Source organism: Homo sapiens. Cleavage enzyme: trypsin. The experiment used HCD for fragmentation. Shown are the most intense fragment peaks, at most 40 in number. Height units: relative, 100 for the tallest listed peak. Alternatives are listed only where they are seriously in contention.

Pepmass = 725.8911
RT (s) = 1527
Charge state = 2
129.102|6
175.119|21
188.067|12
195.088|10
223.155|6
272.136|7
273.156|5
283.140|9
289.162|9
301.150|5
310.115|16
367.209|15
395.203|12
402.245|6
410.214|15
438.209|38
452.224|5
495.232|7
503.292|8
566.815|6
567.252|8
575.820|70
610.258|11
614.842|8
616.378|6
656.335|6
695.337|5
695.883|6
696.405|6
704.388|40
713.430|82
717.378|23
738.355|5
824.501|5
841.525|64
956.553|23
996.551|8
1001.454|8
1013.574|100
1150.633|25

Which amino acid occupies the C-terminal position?
Arginine, R.

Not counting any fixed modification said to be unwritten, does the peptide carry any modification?
Yes, this peptide carries carbamylation on the N-terminus.

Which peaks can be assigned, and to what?
175.119  y1 +R
289.162  y2 +N
402.245  y3 +I
503.292  y4 +T
616.378  y5 +L
713.430  y6 +P
841.525  y7 +K
956.553  y8 +D
1013.574  y9 +G
1150.633  y10 +H
575.820  y10 2+
188.067  b2 +(carb)-GS
301.150  b3 +L
438.209  b4 +H
495.232  b5 +G
610.258  b6 +D
738.355  b7 +K
272.136  y2-NH3
696.405  y6-NH3
824.501  y7-NH3
996.551  y9-NH3
566.815  y10-H2O 2+
283.140  b3-H2O
273.156  a3
410.214  a4
717.378  precursor-NH3 2+
195.088  int(HG)
310.115  int(HGD)
395.203  int(SLHG)

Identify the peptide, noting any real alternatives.
(carb)-GSLHGDKPLTINR
ID confidence: very high